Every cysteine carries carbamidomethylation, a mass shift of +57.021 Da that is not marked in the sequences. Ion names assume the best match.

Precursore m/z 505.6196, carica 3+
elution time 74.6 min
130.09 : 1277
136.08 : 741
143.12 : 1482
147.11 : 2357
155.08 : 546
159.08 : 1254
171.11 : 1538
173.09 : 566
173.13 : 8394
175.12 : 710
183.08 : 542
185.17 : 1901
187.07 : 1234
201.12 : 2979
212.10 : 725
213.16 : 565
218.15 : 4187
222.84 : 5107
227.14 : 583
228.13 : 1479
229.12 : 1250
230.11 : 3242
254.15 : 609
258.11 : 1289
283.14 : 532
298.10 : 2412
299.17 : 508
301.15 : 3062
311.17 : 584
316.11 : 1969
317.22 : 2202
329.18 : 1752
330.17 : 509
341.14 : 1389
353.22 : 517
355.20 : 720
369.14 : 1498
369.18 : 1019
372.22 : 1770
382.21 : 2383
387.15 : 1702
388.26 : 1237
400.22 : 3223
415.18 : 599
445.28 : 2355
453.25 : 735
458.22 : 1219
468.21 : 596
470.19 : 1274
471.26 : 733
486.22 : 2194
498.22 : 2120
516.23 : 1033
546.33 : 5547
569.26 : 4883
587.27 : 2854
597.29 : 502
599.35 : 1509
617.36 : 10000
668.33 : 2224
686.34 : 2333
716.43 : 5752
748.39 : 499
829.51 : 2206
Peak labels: 147.11 is y1 +K, 218.15 is y2 +A, 317.22 is y3 +V, 388.26 is y4 +A, 445.28 is y5 +G, 546.33 is y6 +T, 617.36 is y7 +A, 716.43 is y8 +V, 829.51 is y9 +I, 201.12 is b2 +TV, 330.17 is b3 +E, 516.23 is b5 +AD, 587.27 is b6 +A, 686.34 is b7 +V, 130.09 is y1-NH3, 599.35 is y7-H2O, 498.22 is b5-H2O, 569.26 is b6-H2O, 668.33 is b7-H2O, 173.13 is a2, 143.12 is AV-CO internal, 155.08 is AT-H2O internal, 159.08 is TG internal, 171.11 is AV internal, 173.09 is AT internal, 185.17 is VI-CO internal, 187.07 is AD internal, 212.10 is ATG-H2O internal, 213.16 is VI internal, 228.13 is GAV internal, 229.12 is VE internal, 230.11 is ATG internal, 258.11 is ADA internal, 298.10 is EAD-H2O internal, 299.17 is GAVA internal, 301.15 is ATGA internal, 316.11 is EAD internal, 329.18 is VATG internal, 387.15 is EADA internal, 415.18 is VEAD internal
Putative IDs:
#1 TVEADAVIVATGAVAK	0.99
Monoisotopic mass: 1513.8352 Da | Precursor error: +1.2 ppm | Matched intensity: 76% | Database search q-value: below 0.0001 | Order not shown by the fragments: T1-V2, A4-D5

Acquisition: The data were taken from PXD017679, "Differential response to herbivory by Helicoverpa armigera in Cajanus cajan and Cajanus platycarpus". The sample comes from Cajanus cajan. The enzyme used for digestion was trypsin. Instrument | Q Exactive HF.